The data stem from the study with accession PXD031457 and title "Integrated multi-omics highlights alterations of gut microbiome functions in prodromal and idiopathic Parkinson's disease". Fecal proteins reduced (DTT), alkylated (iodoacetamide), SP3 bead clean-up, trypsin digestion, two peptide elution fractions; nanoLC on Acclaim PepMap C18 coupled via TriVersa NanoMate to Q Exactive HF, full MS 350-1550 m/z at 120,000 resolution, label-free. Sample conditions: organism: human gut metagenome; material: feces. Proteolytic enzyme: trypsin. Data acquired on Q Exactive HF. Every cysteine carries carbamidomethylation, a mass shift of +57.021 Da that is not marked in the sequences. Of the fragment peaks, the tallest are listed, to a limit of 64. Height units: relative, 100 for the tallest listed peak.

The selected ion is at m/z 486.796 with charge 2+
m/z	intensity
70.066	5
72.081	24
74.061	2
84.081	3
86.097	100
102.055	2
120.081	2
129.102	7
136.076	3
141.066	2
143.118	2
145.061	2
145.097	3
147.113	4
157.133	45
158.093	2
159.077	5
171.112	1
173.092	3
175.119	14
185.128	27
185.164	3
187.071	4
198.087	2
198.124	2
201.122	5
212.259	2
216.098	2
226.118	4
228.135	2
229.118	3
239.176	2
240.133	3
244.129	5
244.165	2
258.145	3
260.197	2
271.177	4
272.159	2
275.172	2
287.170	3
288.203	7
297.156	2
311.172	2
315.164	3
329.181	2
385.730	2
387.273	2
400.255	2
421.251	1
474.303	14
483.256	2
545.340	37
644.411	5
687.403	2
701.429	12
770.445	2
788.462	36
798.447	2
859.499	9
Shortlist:
#1 LASGVASVLR - very high, 99%
Modifications: none
Formula: C42H77N13O13
Calculated mass: 971.5764 Da
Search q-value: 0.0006
Neutral mass: 971.577 Da
Stretches of unproven order: none
Peak labels: 72.081: imm V, 86.097: imm L/I, 141.066: int AS-H2O, 143.118: int VA-CO, 145.061: int SG, 157.133: a(2), 158.093: y(1)-NH3, 159.077: int AS, 171.112: int VA, 175.119: y(1), 185.128: b(2), 198.087: int ASG-H2O, 216.098: int ASG, 226.118: int SGV-H2O, 228.135: int GVA, 240.133: int VAS-H2O, 244.129: int SGV, 244.165: a(3), 258.145: int VAS, 271.177: y(2)-NH3, 272.159: b(3), 288.203: y(2), 311.172: b(4)-H2O, 315.164: int ASGV, 329.181: b(4), 385.730: y(8)-H2O²⁺, 387.273: y(3), 421.251: y(9)-H2O²⁺, 474.303: y(4), 545.340: y(5), 644.411: y(6), 701.429: y(7), 770.445: y(8)-H2O, 788.462: y(8), 859.499: y(9)